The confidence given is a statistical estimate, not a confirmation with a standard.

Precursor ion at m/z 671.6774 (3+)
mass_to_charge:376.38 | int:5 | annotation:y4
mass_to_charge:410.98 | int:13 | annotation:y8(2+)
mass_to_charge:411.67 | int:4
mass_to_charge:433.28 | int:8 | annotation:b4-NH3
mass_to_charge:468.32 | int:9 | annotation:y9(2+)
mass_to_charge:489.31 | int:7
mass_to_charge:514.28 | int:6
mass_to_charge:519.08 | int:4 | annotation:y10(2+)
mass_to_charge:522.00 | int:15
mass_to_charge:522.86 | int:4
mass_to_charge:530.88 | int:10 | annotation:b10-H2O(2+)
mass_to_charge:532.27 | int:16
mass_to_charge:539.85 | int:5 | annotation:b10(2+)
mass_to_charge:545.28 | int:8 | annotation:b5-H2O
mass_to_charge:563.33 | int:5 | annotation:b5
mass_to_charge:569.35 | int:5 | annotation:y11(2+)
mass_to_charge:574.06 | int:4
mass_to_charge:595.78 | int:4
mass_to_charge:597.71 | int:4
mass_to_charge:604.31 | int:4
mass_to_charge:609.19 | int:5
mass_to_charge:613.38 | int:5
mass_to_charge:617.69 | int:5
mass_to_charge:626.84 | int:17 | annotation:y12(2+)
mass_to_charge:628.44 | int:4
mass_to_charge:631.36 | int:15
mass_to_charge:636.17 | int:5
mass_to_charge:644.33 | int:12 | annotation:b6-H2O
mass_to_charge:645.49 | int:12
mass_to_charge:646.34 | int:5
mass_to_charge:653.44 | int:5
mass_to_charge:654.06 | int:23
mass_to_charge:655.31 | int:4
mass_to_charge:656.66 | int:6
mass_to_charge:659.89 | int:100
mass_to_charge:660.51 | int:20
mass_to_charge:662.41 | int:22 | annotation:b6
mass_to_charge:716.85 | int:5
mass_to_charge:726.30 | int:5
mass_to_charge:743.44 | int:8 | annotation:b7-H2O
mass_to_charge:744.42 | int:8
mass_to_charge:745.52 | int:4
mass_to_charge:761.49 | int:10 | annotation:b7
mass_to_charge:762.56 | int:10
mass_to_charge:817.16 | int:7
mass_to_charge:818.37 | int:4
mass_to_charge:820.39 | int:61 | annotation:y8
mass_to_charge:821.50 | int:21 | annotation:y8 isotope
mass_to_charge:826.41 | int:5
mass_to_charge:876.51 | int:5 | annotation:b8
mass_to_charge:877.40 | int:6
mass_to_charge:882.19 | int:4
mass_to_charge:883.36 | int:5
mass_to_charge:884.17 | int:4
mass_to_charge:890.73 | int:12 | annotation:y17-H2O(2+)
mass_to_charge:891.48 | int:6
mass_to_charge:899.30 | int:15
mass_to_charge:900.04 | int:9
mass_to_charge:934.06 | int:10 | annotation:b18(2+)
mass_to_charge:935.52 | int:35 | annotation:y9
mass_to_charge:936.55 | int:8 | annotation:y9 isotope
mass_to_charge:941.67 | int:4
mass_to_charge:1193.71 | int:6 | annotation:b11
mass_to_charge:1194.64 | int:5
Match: NTFSIVVDTTDPSFIGATK
Conf.: almost certain, 99%
Mods: none | Elemental formula: C90H141N21O31 | Error: +0.1 ppm | Bond coverage: 9 of 18 | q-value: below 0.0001 | Neutral mass: 2012.010 Da | Stretches of unproven order: N1-I5, P12-I15, G16-T18

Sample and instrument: Organisms in this study: Bathymodiolus thermophilus and Bathymodiolus azoricus. Conditions of this sample: material: gill tissue. Digestion was done with trypsin. The fragment scans are low resolution (about ±0.5 m/z).